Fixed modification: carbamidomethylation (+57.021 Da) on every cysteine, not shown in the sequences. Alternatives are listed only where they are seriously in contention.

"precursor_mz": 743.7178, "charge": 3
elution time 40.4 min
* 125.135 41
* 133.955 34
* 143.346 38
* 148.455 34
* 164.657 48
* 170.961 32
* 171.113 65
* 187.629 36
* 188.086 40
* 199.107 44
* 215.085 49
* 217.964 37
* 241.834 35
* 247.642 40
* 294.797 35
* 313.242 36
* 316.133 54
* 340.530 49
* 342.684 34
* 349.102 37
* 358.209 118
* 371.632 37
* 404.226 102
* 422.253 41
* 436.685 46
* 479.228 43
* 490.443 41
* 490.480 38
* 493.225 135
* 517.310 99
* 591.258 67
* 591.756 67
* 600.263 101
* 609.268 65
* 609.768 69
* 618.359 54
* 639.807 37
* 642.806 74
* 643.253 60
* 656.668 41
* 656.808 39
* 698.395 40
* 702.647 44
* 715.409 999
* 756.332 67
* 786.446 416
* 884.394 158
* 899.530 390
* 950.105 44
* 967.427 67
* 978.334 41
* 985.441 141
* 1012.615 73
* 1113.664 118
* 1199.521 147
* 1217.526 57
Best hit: LPQGCAEQTMTLLAPTLAASR (confidence 0.98)
Mods: only the fixed ones
Intensity explained: 64%
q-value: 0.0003
Stretches of unproven order: L1-E7, A18-R21
Fragment matches: 171.113 [int PT-CO], 199.107 [int PT], 358.209 [y7++], 404.226 [y4], 517.310 [y5], 618.359 [y6], 643.253 [int PQGCAE], 715.409 [y7], 756.332 [b7], 786.446 [y8], 884.394 [b8], 899.530 [y9], 967.427 [b9-H2O], 985.441 [b9], 1012.615 [y10], 1113.664 [y11], 1199.521 [b11-H2O], 1217.526 [b11]

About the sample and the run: The digest was prepared with trypsin. The instrument used was Q Exactive.